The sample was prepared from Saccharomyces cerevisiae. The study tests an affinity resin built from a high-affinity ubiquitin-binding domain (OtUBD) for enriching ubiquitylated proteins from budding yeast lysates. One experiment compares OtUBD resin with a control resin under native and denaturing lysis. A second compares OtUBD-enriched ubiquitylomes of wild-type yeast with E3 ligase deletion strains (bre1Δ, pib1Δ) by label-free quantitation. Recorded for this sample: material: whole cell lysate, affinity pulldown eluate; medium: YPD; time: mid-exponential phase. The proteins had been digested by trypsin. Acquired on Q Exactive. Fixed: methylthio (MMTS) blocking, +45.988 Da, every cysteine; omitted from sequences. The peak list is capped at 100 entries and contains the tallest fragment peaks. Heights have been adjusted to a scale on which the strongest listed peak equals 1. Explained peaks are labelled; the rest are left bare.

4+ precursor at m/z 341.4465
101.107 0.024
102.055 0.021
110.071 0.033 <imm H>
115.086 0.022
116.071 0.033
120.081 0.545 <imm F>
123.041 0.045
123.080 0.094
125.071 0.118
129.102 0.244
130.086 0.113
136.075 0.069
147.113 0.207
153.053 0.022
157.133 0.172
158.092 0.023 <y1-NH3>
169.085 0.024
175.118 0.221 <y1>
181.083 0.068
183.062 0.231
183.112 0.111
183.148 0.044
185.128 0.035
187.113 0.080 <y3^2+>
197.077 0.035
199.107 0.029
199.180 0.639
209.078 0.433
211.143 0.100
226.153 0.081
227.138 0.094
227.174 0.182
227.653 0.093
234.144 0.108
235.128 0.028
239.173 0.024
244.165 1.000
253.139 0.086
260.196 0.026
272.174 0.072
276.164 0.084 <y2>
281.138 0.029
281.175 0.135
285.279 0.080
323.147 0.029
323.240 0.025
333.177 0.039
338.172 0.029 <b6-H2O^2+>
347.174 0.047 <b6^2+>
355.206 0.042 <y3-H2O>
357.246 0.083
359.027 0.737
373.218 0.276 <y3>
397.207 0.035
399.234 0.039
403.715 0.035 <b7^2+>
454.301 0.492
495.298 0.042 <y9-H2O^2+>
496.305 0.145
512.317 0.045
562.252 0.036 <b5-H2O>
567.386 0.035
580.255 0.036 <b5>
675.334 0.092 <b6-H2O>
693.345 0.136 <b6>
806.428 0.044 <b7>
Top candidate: AHFHSLIIAPTR [99%]
Precursor mass error: +0.1 ppm
Bond coverage: 6 of 11
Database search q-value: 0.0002
From protein: ATP-dependent rRNA helicase SPB4 (SPB4, P25808)
Organism: Saccharomyces cerevisiae
Measured neutral mass: 1361.757 Da